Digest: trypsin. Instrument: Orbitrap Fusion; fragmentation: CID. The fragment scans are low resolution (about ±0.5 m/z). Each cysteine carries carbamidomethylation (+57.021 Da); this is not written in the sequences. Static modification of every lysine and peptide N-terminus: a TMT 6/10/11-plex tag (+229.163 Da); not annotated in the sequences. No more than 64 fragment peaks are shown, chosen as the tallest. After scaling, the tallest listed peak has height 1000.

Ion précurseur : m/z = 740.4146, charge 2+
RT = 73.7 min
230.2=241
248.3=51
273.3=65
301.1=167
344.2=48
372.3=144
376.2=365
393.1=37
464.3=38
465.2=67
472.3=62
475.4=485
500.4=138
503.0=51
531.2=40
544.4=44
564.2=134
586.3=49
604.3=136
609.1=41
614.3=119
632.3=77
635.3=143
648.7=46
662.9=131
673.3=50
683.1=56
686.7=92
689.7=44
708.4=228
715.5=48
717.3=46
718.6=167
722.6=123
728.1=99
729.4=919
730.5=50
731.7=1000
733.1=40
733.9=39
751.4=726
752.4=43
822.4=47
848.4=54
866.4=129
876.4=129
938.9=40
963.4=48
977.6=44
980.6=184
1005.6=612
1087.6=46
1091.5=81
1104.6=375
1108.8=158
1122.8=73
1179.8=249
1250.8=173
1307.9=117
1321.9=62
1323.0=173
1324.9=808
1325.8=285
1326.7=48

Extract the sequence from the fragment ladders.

Charge 2+ and m/z 740.4146 put the neutral mass of the precursor at 1478.815 Da.

y ladder from the C-terminus, baseline water + proton = 19.018:
y1 376.2: +357.2 = K(+229.16)
y2 475.4: +99.2 = V
y3 604.3: +128.9 = E
y4 751.4: +147.1 = F
y5 866.4: +115.0 = D
y6 980.6: +114.2 = N
y7 1108.8: +128.2 = Q
y8 1179.8: +71.0 = A
What remains between the final y ion and the whole peptide (MH+)? 300.0 = A with the terminal +229.16

b series, N-terminal residue first, counted from a proton (1.007):
b1 301.1: +300.1 = A with the terminal +229.16
b2 372.3: +71.2 = A
b3 500.4: +128.1 = Q
b4 614.3: +113.9 = N
b5 729.4: +115.1 = D
b6 876.4: +147.0 = F
b7 1005.6: +129.2 = E
b8 1104.6: +99.0 = V
From: last b ion; to: whole peptide (MH+ - H2O); difference: 357.2 = K(+229.16)

The peptide in the match is AAQNDFEVK, at 1478.813 Da by calculation.

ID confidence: almost certain
Ions assigned:
* 273.3 = a_1
* 301.1 = b_1
* 344.2 = a_2
* 372.3 = b_2
* 376.2 = y_1
* 472.3 = a_3
* 475.4 = y_2
* 500.4 = b_3
* 604.3 = y_3
* 614.3 = b_4
* 729.4 = b_5
* 730.5 = b_5 iso1
* 731.7 = precursor-H2O^2
* 751.4 = y_4
* 752.4 = y_4 iso1
* 866.4 = y_5
* 876.4 = b_6
* 963.4 = y_6-NH3
* 977.6 = a_7
* 980.6 = y_6
* 1005.6 = b_7
* 1087.6 = b_8-NH3
* 1091.5 = y_7-NH3
* 1104.6 = b_8
* 1108.8 = y_7
* 1179.8 = y_8